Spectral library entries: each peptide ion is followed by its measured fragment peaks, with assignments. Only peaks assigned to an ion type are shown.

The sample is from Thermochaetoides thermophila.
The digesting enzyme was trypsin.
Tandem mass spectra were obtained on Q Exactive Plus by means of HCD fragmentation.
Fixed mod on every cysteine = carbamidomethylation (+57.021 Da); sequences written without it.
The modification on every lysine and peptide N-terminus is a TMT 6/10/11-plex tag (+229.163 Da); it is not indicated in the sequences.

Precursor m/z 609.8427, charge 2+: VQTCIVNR
890.450 : 100 y7
230.170 : 95 tag ion
831.459 : 92 b5
718.374 : 86 b4
601.332 : 75 precursor-NH3^2+
175.119 : 71 y1
329.238 : 53 b1
930.526 : 53 b6
1044.566 : 40 b7
301.243 : 38 a1
762.392 : 36 y6
272.134 : 34 y2-NH3
457.296 : 29 b2
558.343 : 22 b3
600.837 : 21 precursor-H2O^2+
803.465 : 20 a5
873.424 : 15 y7-NH3
661.343 : 14 y5
112.087 : 11 imm R-NH3
371.203 : 11 y3-NH3
133.043 : 10 imm C(cam)
388.229 : 9 y3
158.092 : 9 y1-NH3
872.436 : 9 y7-H2O
690.381 : 9 a4
289.161 : 9 y2
501.315 : 8 y4
1016.578 : 7 a7
902.534 : 6 a6
540.334 : 6 b3-H2O
700.363 : 5 b4-H2O
Chance of being right: 99%

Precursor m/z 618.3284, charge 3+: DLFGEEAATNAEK
920.455 : 100 b6
791.410 : 91 b5
505.317 : 79 y2
376.275 : 73 y1
576.354 : 64 y3
605.349 : 59 b3
991.492 : 56 b7
690.396 : 55 y4
662.370 : 45 b4
230.170 : 32 tag ion
1062.530 : 24 b8
102.055 : 23 imm E
458.281 : 19 b2
673.370 : 19 y4-NH3
774.419 : 18 y5-NH3
187.071 : 15 int GE
173.092 : 13 int AT
916.500 : 13 y7-NH3
862.481 : 12 y6
763.420 : 11 a5
892.459 : 11 a6
845.458 : 11 y6-NH3
754.899 : 9 y12^2+
216.097 : 9 int TN
487.307 : 8 y2-H2O
316.114 : 8 int GEE
345.196 : 8 b1
120.081 : 7 imm F
298.102 : 7 int GEE-H2O
287.134 : 6 int ATN
259.092 : 6 int EE
844.477 : 6 y6-H2O
Chance of being right: 99%

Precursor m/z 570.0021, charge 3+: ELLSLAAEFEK
505.317 : 100 y2
376.274 : 97 y1
652.385 : 88 y3
672.412 : 80 b4
785.495 : 75 b5
654.400 : 61 b4-H2O
856.533 : 58 b6
120.080 : 40 imm F
781.428 : 39 y4
927.569 : 27 b7
585.380 : 26 b3
1056.612 : 24 b8
767.485 : 22 b5-H2O
852.465 : 22 y5
230.169 : 19 tag ion
201.086 : 17 int AE
102.055 : 13 imm E
249.123 : 12 int EF-CO
472.295 : 12 b2
487.307 : 12 y2-H2O
763.417 : 11 y4-H2O
272.122 : 7 int AAE
277.117 : 7 int EF
173.091 : 7 int AE-CO
757.499 : 7 a5
923.503 : 6 y6
326.696 : 6 y3^2+
143.081 : 5 int AA
259.106 : 5 int EF-H2O
359.211 : 4 b1
838.515 : 4 b6-H2O
244.156 : 4 y2-H2O^2+
115.086 : 4 int AA-CO
Chance of being right: 99%

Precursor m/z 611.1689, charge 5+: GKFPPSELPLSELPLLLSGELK
601.351 : 100 b7^2+
657.893 : 88 b8^2+
376.274 : 45 y1
762.454 : 42 y5
675.422 : 33 y4
870.999 : 32 b12^2+
489.358 : 32 y2
211.144 : 19 int LP
927.541 : 17 b13^2+
875.538 : 15 y6
183.149 : 14 int LP-CO
861.994 : 14 b12-H2O^2+
536.831 : 11 b6^2+
396.262 : 11 b3^2+
324.227 : 10 int LPL
618.402 : 9 y3
1198.757 : 9 y9
527.825 : 8 b6-H2O^2+
427.217 : 8 int PSEL
540.302 : 8 int PLSEL
797.473 : 7 b11-H2O^2+
230.170 : 7 tag ion
806.480 : 6 b11^2+
102.055 : 6 imm E
280.164 : 6 int PLS-H2O
988.623 : 6 y7
592.345 : 5 b7-H2O^2+
1314.778 : 5 b8
274.103 : 5 int SGE
791.519 : 5 b3
600.388 : 4 y3-H2O
437.311 : 4 int LPLL
217.081 : 4 int SE
298.175 : 4 int PLS
1201.685 : 4 b7
599.882 : 4 y9^2+
187.071 : 4 int GE
744.441 : 3 y5-H2O
330.165 : 3 int SEL
637.353 : 3 int PSELPL
918.532 : 2 b13-H2O^2+
706.419 : 2 b9^2+
Chance of being right: 99%

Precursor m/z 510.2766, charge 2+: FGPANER
175.118 : 100 y1
230.170 : 89 tag ion
643.314 : 77 y6
434.259 : 69 b2
716.392 : 68 b5
602.349 : 64 b4
845.438 : 53 b6
377.237 : 40 b1
817.440 : 30 a6
574.354 : 23 a4
586.293 : 22 y5
349.242 : 20 a1
158.092 : 18 y1-NH3
688.397 : 14 a5
501.271 : 13 precursor-H2O^2+
626.287 : 12 y6-NH3
401.177 : 12 y3-NH3
112.087 : 12 imm R-NH3
287.134 : 10 y2-NH3
304.160 : 9 y2
531.313 : 5 b3
102.055 : 5 imm E
569.265 : 5 y5-NH3
418.203 : 4 y3
226.118 : 3 int GPA
Chance of being right: 99%